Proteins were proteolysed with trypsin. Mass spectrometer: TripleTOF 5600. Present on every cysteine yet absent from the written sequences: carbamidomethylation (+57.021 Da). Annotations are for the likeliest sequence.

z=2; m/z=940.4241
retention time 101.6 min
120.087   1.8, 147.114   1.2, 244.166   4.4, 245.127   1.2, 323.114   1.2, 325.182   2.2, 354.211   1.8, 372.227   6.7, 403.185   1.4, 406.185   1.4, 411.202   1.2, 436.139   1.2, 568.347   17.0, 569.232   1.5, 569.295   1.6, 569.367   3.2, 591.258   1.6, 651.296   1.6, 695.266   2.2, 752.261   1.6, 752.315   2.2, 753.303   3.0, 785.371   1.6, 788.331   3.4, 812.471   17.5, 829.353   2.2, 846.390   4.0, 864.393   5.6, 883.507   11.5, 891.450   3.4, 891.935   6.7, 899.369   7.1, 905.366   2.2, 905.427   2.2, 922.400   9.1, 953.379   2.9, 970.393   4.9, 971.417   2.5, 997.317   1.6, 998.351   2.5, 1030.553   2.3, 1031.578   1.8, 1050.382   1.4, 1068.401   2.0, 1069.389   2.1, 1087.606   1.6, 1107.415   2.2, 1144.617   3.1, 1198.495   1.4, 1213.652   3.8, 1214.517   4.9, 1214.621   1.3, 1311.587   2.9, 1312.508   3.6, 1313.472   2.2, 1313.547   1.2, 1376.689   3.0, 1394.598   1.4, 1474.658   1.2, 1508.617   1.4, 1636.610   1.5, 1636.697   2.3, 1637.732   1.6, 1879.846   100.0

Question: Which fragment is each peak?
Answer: y1 at 147.114; y2 at 244.166; y3 at 372.227; y5 at 568.347; y7 at 812.471; y8 at 883.507; y9 at 1030.553; y10 at 1087.606; y11 at 1144.617; y12 at 1311.587; y13 at 1474.658; b5 at 569.232; b10 at 1068.401; b12 at 1312.508; b14 at 1508.617; b15 at 1636.697; y12-H3PO4 at 1213.652; y13-H3PO4 at 1376.689; b7-H3PO4 at 695.266; b9-H3PO4 at 899.369; b10-H3PO4 at 970.393; b10-H2O at 1050.382; b12-H3PO4 at 1214.517; precursor-H3PO4^2+ at 891.450; precursor at 1879.846

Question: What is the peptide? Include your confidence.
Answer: SGFNYS(+79.97)GGFAPFPVQPK
Estimated confidence: 98%

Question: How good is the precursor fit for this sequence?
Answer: m/z (calc) = 940.4244; error = -0.3 ppm.